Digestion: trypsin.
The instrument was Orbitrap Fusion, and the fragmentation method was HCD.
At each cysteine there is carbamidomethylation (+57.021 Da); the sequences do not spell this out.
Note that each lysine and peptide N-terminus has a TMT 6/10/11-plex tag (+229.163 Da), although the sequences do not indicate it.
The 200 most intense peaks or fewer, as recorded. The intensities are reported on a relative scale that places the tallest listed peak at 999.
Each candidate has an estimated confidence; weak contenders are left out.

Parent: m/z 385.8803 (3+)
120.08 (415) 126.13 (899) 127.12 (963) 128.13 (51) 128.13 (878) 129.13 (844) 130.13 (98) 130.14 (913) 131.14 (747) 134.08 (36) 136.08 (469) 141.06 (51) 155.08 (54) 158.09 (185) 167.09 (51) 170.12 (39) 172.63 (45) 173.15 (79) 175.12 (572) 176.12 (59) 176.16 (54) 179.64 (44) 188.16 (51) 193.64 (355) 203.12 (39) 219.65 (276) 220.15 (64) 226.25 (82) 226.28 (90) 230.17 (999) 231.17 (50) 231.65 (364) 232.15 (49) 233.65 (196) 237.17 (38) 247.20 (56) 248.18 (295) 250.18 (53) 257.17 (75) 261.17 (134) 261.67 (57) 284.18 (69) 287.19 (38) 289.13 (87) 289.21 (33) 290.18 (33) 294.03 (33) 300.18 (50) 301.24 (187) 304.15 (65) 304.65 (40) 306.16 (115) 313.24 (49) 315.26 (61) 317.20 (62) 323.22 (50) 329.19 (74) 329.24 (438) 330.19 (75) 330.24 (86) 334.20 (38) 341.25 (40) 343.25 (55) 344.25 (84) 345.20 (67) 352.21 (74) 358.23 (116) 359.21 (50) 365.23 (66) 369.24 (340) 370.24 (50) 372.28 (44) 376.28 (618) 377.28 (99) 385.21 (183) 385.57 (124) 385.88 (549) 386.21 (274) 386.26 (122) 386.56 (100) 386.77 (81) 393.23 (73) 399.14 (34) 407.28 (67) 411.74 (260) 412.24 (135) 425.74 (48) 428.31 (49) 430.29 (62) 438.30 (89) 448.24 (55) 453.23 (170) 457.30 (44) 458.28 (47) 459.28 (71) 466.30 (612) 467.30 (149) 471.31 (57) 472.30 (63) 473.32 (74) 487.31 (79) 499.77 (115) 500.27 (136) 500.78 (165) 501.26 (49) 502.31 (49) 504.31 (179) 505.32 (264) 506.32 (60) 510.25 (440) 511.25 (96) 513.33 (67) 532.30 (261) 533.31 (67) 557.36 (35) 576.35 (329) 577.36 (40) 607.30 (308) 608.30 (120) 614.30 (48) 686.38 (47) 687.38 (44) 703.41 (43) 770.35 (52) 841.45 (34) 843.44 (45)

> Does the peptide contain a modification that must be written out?
Negative.

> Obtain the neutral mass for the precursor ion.
The calculation (m/z − 1.00728) × 3 returns 1154.619 Da.

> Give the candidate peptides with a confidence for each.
{"RYPGFMR": "very strong"}

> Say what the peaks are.
y1 (175.12); y2 (306.16); y3 (453.23); y4 (510.25); y5 (607.30); y5^2 (304.15); b1^2 (193.64); b4 (703.41); b4^2 (352.21); b5^2 (425.74); y1-NH3 (158.09); y2-NH3 (289.13); b2-NH3 (532.30); b4-NH3 (686.38); precursor^3 (385.88); imm. F (120.08); imm. Y (136.08); tag ion (230.17); reporter ion (126.13); reporter ion (127.12); reporter ion (128.13); reporter ion (128.13); reporter ion (129.13); reporter ion (130.13); reporter ion (130.14); reporter ion (131.14); y1 13C (176.12); tag ion 13C (231.17); y5^2 13C (304.65); y4 13C (511.25); b2-NH3 13C (533.31); y5 13C (608.30)

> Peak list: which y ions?
y1, y2, y3, y4 and y5.

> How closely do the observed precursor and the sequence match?
Calc. m/z 385.8813, error -2.7 ppm.

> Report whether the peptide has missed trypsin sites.
Number missed: 1, directly after R1.